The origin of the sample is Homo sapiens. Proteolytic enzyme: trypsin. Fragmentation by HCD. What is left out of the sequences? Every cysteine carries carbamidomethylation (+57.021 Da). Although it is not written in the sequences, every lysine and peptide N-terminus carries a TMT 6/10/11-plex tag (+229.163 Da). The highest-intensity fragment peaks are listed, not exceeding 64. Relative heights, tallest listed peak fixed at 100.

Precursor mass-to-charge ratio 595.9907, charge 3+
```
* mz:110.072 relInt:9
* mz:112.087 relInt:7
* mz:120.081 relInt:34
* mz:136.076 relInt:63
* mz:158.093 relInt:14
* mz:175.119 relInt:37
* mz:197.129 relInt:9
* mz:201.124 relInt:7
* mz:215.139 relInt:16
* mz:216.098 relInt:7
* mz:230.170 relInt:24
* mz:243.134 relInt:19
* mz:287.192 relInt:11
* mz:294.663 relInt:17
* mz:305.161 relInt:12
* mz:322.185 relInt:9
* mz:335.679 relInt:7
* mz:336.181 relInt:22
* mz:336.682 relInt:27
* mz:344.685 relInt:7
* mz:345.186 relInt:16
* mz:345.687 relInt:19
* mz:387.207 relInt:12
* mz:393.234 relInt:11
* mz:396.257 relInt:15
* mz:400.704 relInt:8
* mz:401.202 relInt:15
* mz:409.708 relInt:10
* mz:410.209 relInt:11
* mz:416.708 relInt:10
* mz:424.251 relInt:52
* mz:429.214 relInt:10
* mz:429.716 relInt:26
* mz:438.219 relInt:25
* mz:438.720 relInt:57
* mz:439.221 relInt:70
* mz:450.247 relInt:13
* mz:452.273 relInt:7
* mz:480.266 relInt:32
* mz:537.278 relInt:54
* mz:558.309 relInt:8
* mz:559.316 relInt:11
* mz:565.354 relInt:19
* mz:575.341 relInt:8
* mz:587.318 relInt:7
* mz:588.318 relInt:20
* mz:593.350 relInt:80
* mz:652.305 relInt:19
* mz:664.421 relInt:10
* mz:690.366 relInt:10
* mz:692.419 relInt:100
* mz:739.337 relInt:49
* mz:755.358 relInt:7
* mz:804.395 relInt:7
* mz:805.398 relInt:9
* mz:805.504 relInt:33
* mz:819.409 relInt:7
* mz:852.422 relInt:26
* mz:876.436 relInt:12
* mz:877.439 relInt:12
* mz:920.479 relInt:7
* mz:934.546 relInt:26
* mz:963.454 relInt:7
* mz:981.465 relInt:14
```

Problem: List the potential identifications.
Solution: YSLVLELSDSGAFR [99%]

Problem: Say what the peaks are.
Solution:
imm. R-NH3: 112.087
imm. F: 120.081
imm. Y: 136.076
y_1-NH3: 158.093
y_1: 175.119
int. SL: 201.124
int. LE-CO: 215.139
int. SGA: 216.098
cleaved tag: 230.170
int. LE: 243.134
y_2-NH3: 305.161
y_2: 322.185
b_1: 393.234
y_4: 450.247
a_2: 452.273
b_2: 480.266
y_5: 537.278
a_3: 565.354
b_3-H2O: 575.341
b_3: 593.350
y_6: 652.305
a_4: 664.421
b_4: 692.419
y_7: 739.337
b_5: 805.504
y_8: 852.422
b_6: 934.546
y_9-H2O: 963.454
y_9: 981.465

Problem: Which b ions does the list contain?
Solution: b1, b2, b3, b4, b5 and b6.

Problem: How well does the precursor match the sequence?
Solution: Computed m/z 595.9910, giving -0.5 ppm error.

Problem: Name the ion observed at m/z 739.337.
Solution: m/z 739.337 represents y_7, namely the last 7 residues (SDSGAFR), charge 1+.